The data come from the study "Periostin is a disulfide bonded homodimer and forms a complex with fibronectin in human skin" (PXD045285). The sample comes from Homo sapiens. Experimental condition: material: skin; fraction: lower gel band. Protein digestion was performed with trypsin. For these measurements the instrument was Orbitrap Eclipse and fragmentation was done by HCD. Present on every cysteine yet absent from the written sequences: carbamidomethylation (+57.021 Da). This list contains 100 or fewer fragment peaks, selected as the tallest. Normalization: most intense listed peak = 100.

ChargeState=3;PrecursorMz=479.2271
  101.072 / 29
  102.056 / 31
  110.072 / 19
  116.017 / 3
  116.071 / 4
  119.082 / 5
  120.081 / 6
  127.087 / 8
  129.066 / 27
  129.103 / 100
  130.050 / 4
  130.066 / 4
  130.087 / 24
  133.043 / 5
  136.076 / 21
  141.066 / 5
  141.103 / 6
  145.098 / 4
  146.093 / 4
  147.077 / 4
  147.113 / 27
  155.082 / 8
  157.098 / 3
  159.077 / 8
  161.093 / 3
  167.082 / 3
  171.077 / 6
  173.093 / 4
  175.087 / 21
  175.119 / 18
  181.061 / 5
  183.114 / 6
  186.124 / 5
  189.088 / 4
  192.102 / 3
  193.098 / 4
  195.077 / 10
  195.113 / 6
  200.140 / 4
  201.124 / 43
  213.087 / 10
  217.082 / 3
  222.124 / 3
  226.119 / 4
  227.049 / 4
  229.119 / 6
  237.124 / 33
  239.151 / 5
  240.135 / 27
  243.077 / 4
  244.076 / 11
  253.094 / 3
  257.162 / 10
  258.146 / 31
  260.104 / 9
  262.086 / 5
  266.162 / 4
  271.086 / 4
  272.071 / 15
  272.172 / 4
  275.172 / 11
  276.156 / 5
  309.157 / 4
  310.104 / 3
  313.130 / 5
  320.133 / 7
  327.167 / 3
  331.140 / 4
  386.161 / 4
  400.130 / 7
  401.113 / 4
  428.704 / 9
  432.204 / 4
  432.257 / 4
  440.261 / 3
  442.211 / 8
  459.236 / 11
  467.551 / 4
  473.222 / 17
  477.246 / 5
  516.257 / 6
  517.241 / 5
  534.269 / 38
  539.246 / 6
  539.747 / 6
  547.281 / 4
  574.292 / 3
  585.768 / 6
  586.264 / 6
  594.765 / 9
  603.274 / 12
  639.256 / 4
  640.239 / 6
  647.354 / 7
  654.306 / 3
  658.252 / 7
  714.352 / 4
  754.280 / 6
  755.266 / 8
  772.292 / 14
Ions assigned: 147.11 -> y1 +K, 275.17 -> y2 +Q, 477.25 -> y3 +W(+15.99), 534.27 -> y4 +G, 647.35 -> y5 +L, 574.29 -> y9²⁺, 654.31 -> y10²⁺ +C, 129.10 -> y1-H2O, 130.09 -> y1-NH3, 257.16 -> y2-H2O, 258.15 -> y2-NH3, 459.24 -> y3-H2O, 516.26 -> y4-H2O, 517.24 -> y4-NH3, 271.09 -> b2-H2O, 272.07 -> b2-NH3, 400.13 -> b3-H2O, 401.11 -> b3-NH3, 658.25 -> b5-NH3, 772.29 -> b6-NH3, 386.16 -> b6-H2O²⁺, 101.07 -> a1, 473.22 -> parent-H2O³⁺, 102.06 -> Imm-E, 133.04 -> Imm-C(cam)
Interpretation: QCEKENLGW(+15.99)QK
Confidence in the match: high
Could also be: none
Modified residues: oxidation on W9
Molecular formula: C60H94N18O21S
Precursor error: +2.3 ppm
Explained intensity: 43%
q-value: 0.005
Protein's organism: Homo sapiens
Measured neutral mass: 1434.659 Da
Order not fixed by the main ion series: E3-N6